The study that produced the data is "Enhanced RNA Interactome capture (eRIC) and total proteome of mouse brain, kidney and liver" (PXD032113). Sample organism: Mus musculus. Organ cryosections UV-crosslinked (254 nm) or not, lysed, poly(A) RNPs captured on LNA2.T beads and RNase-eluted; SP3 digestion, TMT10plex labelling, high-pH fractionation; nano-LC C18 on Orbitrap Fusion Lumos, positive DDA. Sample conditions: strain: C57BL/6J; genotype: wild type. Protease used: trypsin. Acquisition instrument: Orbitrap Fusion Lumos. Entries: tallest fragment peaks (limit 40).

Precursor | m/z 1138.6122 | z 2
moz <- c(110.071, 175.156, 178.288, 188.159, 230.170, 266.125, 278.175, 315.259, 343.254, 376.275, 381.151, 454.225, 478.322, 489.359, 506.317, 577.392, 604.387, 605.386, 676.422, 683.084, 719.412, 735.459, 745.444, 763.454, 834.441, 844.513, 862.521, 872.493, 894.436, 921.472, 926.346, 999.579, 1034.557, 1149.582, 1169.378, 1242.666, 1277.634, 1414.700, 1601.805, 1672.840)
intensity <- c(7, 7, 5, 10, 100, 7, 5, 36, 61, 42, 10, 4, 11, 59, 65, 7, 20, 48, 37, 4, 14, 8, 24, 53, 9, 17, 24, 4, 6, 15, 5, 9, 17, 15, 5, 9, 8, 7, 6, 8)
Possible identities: {"(tmt)-IYVASVHQDLSDDDIK(tmt)": "firm"}
Modifications: a TMT 6/10/11-plex tag on the N-terminus and a TMT 6/10/11-plex tag on K16 | Precursor mass error: -0.1 ppm | Share of listed intensity explained: 93% | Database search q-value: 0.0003 | From protein: Poly(U)-binding-splicing factor PUF60 (Puf60, Q3UEB3)
Ion assignments:
  376.275 y1
  489.359 y2
  604.387 y3
  719.412 y4
  834.441 y5
  921.472 y6
  1034.557 y7
  1149.582 y8
  1277.634 y9
  1414.700 y10
  343.254 b1
  506.317 b2
  605.386 b3
  676.422 b4
  763.454 b5
  862.521 b6
  999.579 b7
  1242.666 b9
  1672.840 b13
  894.436 b14++
  745.444 b5-H2O
  844.513 b6-H2O
  315.259 a1
  478.322 a2
  577.392 a3
  735.459 a5
  266.125 internal-HQ
  381.151 internal-HQD
  110.071 imm H
  230.170 whole tag